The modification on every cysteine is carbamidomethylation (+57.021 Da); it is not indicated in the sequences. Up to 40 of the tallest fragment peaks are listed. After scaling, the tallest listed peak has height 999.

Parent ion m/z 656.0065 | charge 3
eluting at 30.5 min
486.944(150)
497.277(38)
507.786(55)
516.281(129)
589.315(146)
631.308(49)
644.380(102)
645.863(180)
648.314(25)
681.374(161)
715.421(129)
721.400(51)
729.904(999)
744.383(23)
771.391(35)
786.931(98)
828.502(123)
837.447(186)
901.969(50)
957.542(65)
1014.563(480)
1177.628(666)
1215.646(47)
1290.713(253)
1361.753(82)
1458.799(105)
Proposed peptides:
* YETNPALYGELAKGQSPK (99%)
Elemental formula: C88H136N22O29
Precursor mass error: +6.8 ppm
Matched intensity: 93%
Bonds covered: 13 of 17
Interpreted peaks:
486.944(150) = ?
497.277(38) = ?
507.786(55) = y10(2+)
516.281(129) = y5
589.315(146) = y11(2+)
631.308(49) = internal-PALYGE
644.380(102) = y6
645.863(180) = y12(2+)
648.314(25) = ?
681.374(161) = y13(2+)
715.421(129) = y7
721.400(51) = y14-NH3(2+)
729.904(999) = y14(2+)
744.383(23) = ?
771.391(35) = ?
786.931(98) = y15(2+)
828.502(123) = y8
837.447(186) = y16(2+)
901.969(50) = y17(2+)
957.542(65) = y9
1014.563(480) = y10
1177.628(666) = y11
1215.646(47) = ?
1290.713(253) = y12
1361.753(82) = y13
1458.799(105) = y14

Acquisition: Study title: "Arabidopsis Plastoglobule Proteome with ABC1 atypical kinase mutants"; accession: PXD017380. The sample is from Arabidopsis thaliana. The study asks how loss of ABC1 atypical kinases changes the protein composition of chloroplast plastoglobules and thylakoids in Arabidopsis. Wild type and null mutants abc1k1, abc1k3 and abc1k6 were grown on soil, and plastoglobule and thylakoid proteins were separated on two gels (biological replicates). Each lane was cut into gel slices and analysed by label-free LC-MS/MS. Sample conditions: strain: Col-0; time: 2.5 weeks growth; medium: soil, 16 hour photoperiod. Enzyme used for proteolysis: trypsin. Spectra from Q Exactive.